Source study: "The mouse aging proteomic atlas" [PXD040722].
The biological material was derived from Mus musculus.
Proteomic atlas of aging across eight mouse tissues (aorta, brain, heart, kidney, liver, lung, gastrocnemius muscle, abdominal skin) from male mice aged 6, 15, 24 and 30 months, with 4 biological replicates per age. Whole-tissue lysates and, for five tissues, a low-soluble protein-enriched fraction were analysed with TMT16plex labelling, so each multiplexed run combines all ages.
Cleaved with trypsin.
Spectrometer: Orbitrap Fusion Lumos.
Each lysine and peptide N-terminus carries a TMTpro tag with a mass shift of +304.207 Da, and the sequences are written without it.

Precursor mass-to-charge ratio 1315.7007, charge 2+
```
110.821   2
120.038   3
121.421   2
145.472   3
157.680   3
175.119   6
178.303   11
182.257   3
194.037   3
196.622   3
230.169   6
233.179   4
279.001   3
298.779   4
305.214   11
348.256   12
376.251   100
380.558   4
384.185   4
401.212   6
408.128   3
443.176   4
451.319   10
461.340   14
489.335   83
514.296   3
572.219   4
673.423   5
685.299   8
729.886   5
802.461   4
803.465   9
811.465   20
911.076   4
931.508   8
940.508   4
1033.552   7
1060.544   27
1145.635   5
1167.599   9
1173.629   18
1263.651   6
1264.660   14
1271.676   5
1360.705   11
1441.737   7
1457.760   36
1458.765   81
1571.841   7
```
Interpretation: AIPSEEELPPPPEEPVTLPER
Assignment confidence: 99%
Calculated mass: 2629.3812 Da; Precursor mass error: +2.2 ppm; Explained intensity: 65%; Bond coverage: 14 of 20; Source protein: Filamin-binding LIM protein 1 (Fblim1, Q71FD7); Organism: Mus musculus; Neutral mass: 2629.387 Da; Specificity: one end was not made by the enzyme; Stretches of unproven order: P3-S4, P11-E13, P15-T17, P19-E20
Explained peaks: y1 (175.119), tag ion (305.214), a1 (348.256), b1 (376.251), y3-NH3 (384.185), y3 (401.212), int. PSEE (443.176), a2 (461.340), b2 (489.335), y4 (514.296), int. PSEEE (572.219), b4 (673.423), int. PSEEEL (685.299), b5 (802.461), y7 (811.465), b6 (931.508), y8 (940.508), b7 (1060.544), a8 (1145.635), b8 (1173.629), y11 (1263.651), y12 (1360.705), y13 (1457.760)